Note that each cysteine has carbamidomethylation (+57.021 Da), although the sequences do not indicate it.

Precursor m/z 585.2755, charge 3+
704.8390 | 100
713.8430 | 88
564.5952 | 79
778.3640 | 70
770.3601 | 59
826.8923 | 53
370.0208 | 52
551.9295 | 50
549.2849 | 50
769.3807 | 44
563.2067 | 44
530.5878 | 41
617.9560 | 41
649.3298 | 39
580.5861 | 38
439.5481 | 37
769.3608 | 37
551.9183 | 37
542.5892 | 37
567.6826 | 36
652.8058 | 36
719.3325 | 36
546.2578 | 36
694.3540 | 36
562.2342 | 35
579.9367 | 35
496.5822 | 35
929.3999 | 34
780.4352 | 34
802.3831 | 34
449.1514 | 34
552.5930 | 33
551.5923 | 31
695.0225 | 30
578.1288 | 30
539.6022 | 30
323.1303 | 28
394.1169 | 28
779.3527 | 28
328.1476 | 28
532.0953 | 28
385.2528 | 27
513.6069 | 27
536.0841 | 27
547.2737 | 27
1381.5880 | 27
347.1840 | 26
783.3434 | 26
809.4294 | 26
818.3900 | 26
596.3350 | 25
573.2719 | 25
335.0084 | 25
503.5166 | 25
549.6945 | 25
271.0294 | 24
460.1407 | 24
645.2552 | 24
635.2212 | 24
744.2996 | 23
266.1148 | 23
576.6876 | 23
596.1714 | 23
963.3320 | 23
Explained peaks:
385.25	y3 +PLR
549.28	y9(2+)
649.33	y11(2+) +EA
713.84	y12(2+) +E
778.36	y13(2+) +E
826.89	y14(2+) +P
328.15	b3 +TPE
744.30	b7
704.84	y12-H2O(2+)
769.36	y13-H2O(2+)
Proposed peptide: TPEEEASPNEERPLR (99%)
Elemental formula: C72H116N22O29
Precursor error: -13.2 ppm
Bond coverage: 7 of 14
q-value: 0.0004
Neutral mass: 1752.805 Da
Residues the ladder does not order: E5-A6, P8-R12, P13-R15

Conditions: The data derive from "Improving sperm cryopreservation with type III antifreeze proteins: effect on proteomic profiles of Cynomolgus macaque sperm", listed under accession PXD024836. The sample: organism: Macaca fascicularis; material: sperm. Protease used: trypsin. Acquired on timsTOF Pro.